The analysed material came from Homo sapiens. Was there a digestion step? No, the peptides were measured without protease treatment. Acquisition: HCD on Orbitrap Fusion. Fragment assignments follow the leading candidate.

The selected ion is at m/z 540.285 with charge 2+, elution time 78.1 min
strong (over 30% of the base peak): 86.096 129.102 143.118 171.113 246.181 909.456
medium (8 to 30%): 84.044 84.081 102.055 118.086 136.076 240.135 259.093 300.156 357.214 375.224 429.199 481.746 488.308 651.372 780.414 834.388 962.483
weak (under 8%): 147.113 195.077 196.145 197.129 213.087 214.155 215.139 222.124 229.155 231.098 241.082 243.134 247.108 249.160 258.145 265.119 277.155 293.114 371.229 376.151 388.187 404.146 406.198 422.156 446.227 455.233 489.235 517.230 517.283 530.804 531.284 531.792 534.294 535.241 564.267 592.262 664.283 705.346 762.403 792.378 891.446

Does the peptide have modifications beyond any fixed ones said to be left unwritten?
Nope.

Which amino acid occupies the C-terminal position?
Valine, i.e. V.

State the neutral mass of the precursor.
1078.555 Da, obtained as 2 × (m/z − 1.00728).

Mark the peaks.
118.086: y1; 246.181: y2; 375.224: y3; 488.308: y4; 651.372: y5; 780.414: y6; 909.456: y7; 455.233: y7^2+; 171.113: b2; 300.156: b3; 429.199: b4; 592.262: b5; 705.346: b6; 834.388: b7; 962.483: b8; 481.746: b8^2+; 229.155: y2-NH3; 357.214: y3-H2O; 762.403: y6-H2O; 891.446: y7-H2O; 446.227: y7-H2O^2+; 143.118: a2; 564.267: a5; 531.284: precursor-H2O^2+; 215.139: int(LE-CO); 231.098: int(EE-CO); 240.135: int(EK-H2O); 241.082: int(EE-H2O); 243.134: int(LE); 249.160: int(YL-CO); 258.145: int(EK); 259.093: int(EE); 265.119: int(EY-CO); 277.155: int(YL); 293.114: int(EY); 371.229: int(LEK); 388.187: int(EYL-H2O); 404.146: int(EEY-H2O); 406.198: int(EYL); 422.156: int(EEY); 534.294: int(YLEK); 535.241: int(LEEY); 84.044: imm E-H2O; 84.081: imm K-NH3; 86.096: imm L/I; 102.055: imm E; 136.076: imm Y

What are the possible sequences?
GLEEYLEKV
Estimated probability: 99%
Competing matches: nothing close